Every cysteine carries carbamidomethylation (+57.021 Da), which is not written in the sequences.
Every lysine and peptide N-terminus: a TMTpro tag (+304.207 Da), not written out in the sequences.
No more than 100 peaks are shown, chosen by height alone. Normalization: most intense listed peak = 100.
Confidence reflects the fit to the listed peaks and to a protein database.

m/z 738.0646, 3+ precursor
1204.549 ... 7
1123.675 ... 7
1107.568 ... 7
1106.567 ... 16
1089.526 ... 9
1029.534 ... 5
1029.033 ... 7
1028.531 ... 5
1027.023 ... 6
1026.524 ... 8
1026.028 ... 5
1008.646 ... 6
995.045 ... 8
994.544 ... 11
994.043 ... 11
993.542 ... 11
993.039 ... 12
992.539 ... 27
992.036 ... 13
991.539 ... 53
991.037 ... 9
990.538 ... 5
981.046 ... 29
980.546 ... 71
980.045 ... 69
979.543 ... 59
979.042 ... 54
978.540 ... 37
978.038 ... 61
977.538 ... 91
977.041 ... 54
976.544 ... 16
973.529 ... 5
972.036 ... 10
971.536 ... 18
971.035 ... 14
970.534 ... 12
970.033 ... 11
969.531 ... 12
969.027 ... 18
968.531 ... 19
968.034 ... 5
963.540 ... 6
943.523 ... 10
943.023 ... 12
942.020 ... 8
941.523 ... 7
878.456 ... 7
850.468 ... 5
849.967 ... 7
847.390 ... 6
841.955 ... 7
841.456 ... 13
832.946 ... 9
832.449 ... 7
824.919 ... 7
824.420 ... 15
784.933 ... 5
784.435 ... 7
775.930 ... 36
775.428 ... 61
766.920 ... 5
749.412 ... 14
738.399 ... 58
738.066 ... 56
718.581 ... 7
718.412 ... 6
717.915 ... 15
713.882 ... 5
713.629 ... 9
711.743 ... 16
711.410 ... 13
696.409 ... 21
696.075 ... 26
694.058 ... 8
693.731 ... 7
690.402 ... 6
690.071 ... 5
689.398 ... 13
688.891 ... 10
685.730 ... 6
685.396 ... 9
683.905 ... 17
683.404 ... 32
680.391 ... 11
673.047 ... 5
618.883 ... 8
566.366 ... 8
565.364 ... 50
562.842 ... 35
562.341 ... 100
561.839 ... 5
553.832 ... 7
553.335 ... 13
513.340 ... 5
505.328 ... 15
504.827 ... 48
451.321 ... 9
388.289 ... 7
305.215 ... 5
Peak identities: y1 (451.321) | y2 (565.364) | y3 (680.391) | y4 (847.390) | y6 (1089.526) | y7 (1204.549) | b3 (1008.646) | b3^2 (504.827) | b4 (1123.675) | b4^2 (562.341) | b5^2 (618.883) | b6^2 (683.404) | b8^2 (824.420) | y4-H3PO4 (749.412) | y5-H3PO4 (878.456) | y6-H3PO4 (991.539) | y7-H3PO4 (1106.567) | b4-H2O^2 (553.335) | b7-H3PO4^2 (717.915) | b8-H3PO4^2 (775.428) | b9-H3PO4^2 (832.449) | parent^3 (738.066) | cleaved tag (305.215) | b3^2+i (505.328) | b4-H2O^2+i (553.832) | b4^2+i (562.842) | y2+i (566.366) | b6^2+i (683.905) | b7-H3PO4^2+i (718.412) | parent^3+i (738.399) | b8-H3PO4^2+i (775.930) | b8^2+i (824.919) | b9-H3PO4^2+i (832.946) | y6-H3PO4+i (992.539) | y6-H3PO4+2i (993.542) | y6-H3PO4+3i (994.544) | y7-H3PO4+i (1107.568)
Call: RKDDIES[+79.9663]DNK 0.99
PTMs: phosphorylation on S7 | Monoisotopic mass: 2211.1718 Da | Mass error: +0.1 ppm | Cleavages seen: 7 of 9 | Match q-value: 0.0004 | Protein: RNA helicase (PF3D7_1231600, Q8I5A4) | Order not shown by the fragments: R1-D3

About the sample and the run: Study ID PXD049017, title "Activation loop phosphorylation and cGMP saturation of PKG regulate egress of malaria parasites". Taxonomy: Plasmodium falciparum 3D7. Conditions of this sample: strain: 3D7; material: schizonts; treatment: compound 2 for 2 h then washout for 15 min; extract: phosphopeptides (SMOAC TiO2 and Fe-NTA), high pH reversed-phase fraction; tmt mix: PKG-GFP control, pkg T695A and pkg T695E lines (rapamycin treated), 3 biological x 2 technical replicates; fraction: 4. The proteins were cleaved with trypsin. Fragmentation: CID; instrument: Orbitrap Eclipse.